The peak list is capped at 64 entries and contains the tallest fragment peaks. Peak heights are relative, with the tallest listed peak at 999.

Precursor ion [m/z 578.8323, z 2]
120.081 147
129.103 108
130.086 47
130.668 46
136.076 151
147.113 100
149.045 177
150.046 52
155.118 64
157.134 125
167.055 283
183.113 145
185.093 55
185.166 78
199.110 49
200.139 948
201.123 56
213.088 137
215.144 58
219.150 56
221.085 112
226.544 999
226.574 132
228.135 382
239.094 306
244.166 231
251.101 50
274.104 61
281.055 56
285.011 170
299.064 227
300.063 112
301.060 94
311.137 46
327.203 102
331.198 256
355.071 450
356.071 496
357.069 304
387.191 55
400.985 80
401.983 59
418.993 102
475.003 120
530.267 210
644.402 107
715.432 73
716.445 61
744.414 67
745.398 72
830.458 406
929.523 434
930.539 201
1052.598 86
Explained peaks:
ion	m/z
y1	147.113
y2	244.166
y3	331.198
y6	644.402
y7	715.432
y8	830.458
b2	228.135
b3	327.203
y1-H2O	129.103
y1-NH3	130.086
a2	200.139
internal DAS	274.104
internal DASL	387.191
First choice: NLVDASLLSPK - 99%
Theoretical neutral mass: 1155.6499 Da
Precursor error: +0.1 ppm
Share of listed intensity explained: 30%
Bond coverage: 7 of 10
Protein match: Creatinase/aminopeptidase (FOMPIDRAFT_1025722, S8DQN6)
Precursor neutral mass: 1155.650 Da
Order not fixed by the main ion series: N1-L2, S6-L8

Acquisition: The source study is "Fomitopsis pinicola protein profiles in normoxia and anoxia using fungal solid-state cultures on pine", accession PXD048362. The sample comes from Fomitopsis pinicola. Proteins were digested with trypsin. Instrument for these spectra: Orbitrap Exploris 480.